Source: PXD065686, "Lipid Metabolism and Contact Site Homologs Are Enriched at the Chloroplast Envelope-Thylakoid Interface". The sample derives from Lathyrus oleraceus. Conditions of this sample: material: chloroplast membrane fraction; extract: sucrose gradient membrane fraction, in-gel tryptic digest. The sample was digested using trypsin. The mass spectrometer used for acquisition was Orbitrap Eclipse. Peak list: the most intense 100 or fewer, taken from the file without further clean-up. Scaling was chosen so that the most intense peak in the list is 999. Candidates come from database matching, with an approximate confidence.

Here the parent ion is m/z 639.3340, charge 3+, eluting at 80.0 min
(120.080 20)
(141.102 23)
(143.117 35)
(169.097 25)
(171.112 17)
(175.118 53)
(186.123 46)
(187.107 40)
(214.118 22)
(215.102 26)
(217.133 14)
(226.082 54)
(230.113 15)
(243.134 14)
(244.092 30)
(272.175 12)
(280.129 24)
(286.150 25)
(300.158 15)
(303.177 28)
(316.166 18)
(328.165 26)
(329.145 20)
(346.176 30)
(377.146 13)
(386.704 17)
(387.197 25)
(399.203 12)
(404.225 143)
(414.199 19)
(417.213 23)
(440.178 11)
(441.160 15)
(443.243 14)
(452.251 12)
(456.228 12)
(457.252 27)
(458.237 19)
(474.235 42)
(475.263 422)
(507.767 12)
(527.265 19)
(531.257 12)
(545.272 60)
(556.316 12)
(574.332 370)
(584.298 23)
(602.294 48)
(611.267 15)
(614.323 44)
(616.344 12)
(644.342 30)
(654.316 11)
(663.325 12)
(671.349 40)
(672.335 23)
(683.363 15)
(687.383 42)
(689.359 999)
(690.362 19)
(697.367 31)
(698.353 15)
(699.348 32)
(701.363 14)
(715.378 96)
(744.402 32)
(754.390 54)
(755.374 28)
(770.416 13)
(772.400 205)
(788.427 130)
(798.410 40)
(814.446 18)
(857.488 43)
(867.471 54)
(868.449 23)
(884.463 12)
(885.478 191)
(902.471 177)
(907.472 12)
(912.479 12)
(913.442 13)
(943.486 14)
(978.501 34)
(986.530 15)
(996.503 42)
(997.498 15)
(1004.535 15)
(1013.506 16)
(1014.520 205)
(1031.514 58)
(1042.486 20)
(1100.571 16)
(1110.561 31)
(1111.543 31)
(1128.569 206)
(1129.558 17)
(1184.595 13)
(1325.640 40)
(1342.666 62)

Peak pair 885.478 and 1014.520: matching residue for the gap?
Gap: 129.042 | Match: glutamate (E) | Residue mass: 129.043

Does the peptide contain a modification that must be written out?
None.

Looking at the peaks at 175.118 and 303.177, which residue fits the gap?
The separation is 128.059, consistent with glutamine (Q) at residue mass 128.059.

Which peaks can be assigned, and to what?
imm(F) = 120.080, a2 = 141.102, internal-GL-28 = 143.117, b2 = 169.097, internal-GL = 171.112, y1 = 175.118, internal-NV-28 = 186.123, internal-VD-28 = 187.107, internal-NV = 214.118, internal-VD = 215.102, internal-EN-18 = 226.082, internal-TQ = 230.113, internal-LE = 243.134, internal-EN = 244.092, y2-17 = 286.150, internal-GLE = 300.158, y2 = 303.177, b3 = 316.166, internal-PFT-18 = 328.165, internal-NVD = 329.145, internal-PFT = 346.176, y3-17 = 387.197, b4-18 = 399.203, y3 = 404.225, internal-GLEN = 414.199, b4 = 417.213, y4-18 = 457.252, y4-17 = 458.237, internal-PFTQ = 474.235, y4 = 475.263, b5-18 = 527.265, internal-PFTQG = 531.257, b5 = 545.272, y5-18 = 556.316, y5 = 574.332, b6 = 602.294, internal-PFTQGL = 644.342, y6-18 = 671.349, y6-17 = 672.335, a7 = 687.383, y6 = 689.359, y6 M+1 = 690.362, b7-18 = 697.367, b7-17 = 698.353, b7 = 715.378, a8 = 744.402, b8-18 = 754.390, b8-17 = 755.374, y7-18 = 770.416, b8 = 772.400, y7 = 788.427, a9 = 857.488, b9-18 = 867.471, b9-17 = 868.449, y8-18 = 884.463, b9 = 885.478, y8 = 902.471, a10 = 986.530, y9-18 = 1013.506, b10 = 1014.520, y9 = 1031.514, a11 = 1100.571, b11-18 = 1110.561, b11-17 = 1111.543, b11 = 1128.569, y11-17 = 1184.595, b13-17 = 1325.640, b13 = 1342.666

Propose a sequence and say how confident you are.
APFTQGLGLENVDVATQR
Conf.: confident
Alternatives: -